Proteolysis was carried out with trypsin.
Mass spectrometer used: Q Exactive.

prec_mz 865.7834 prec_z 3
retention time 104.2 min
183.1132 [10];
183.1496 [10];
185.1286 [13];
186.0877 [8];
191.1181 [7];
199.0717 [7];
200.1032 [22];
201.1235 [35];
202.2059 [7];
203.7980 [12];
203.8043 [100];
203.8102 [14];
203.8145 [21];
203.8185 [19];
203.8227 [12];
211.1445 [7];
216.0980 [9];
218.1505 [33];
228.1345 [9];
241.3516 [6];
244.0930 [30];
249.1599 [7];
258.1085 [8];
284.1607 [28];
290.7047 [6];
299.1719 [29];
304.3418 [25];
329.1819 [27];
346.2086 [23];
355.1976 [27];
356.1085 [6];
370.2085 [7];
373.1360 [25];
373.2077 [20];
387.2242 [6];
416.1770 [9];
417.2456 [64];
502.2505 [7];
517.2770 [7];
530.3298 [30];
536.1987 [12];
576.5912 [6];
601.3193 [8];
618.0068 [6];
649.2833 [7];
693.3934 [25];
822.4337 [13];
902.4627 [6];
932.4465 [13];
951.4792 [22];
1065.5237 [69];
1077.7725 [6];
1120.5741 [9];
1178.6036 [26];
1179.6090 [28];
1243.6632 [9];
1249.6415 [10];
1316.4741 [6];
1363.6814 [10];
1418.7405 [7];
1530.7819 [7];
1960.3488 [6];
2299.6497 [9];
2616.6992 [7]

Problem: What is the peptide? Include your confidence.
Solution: VTTALDTAQFAINAINEEYIAQAK (99%)

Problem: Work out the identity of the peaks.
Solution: 183.1132 [b2-H2O], 185.1286 [internal AL], 186.0877 [internal NA], 200.1032 [internal AQ], 201.1235 [b2], 216.0980 [internal NE-CO], 218.1505 [y2], 228.1345 [internal IN], 244.0930 [internal NE], 284.1607 [b3-H2O], 299.1719 [internal AIN], 329.1819 [y3-NH3], 346.2086 [y3], 355.1976 [b4-H2O], 370.2085 [internal AINA], 373.1360 [internal NEE], 373.2077 [b4], 387.2242 [internal TTAL], 416.1770 [internal DTAQ], 417.2456 [y4], 530.3298 [y5], 536.1987 [internal NEEY], 601.3193 [b6], 693.3934 [y6], 822.4337 [y7], 951.4792 [y8], 1065.5237 [y9], 1178.6036 [y10], 1179.6090 [y10 13C], 1249.6415 [y11], 1363.6814 [y12], 1530.7819 [y14-NH3]

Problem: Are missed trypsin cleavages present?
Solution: No missed cleavages.